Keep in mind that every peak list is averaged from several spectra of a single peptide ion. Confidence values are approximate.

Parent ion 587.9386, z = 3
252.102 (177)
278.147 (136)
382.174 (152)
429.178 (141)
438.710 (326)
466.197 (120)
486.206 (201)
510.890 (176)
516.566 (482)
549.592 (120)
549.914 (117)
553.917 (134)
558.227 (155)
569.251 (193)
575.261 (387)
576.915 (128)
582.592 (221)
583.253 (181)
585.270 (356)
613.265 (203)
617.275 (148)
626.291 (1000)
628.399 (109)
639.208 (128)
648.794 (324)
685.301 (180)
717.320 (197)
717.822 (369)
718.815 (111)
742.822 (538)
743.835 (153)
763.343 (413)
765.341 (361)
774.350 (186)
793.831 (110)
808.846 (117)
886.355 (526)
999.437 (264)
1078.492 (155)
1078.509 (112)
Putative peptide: DVNHFASDIHYQGMK
Certainty: firm, 99%
PTMs: none
Bond coverage: 10 of 14
Identified fragments:
252.102 (177) int. NH
278.147 (136) y2
382.174 (152) y6 2+
429.178 (141) int. HYQ
438.710 (326) y7 2+
466.197 (120) b4
486.206 (201) int. HYQG
510.890 (176) none
516.566 (482) y13 3+
549.592 (120) y14 3+
549.914 (117) none
553.917 (134) none
558.227 (155) none
569.251 (193) none
575.261 (387) y10 2+
576.915 (128) none
582.592 (221) none
583.253 (181) none
585.270 (356) a5
613.265 (203) b5
617.275 (148) none
626.291 (1000) y5
628.399 (109) none
639.208 (128) none
648.794 (324) y11 2+
685.301 (180) none
717.320 (197) y12 2+
717.822 (369) none
718.815 (111) none
742.822 (538) b13 2+
743.835 (153) none
763.343 (413) y6
765.341 (361) y13-H2O 2+
774.350 (186) y13 2+
793.831 (110) none
808.846 (117) none
886.355 (526) b8
999.437 (264) b9
1078.492 (155) y9
1078.509 (112) none

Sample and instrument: The sample under study is from Zea mays. MS2 fragmentation method: CID.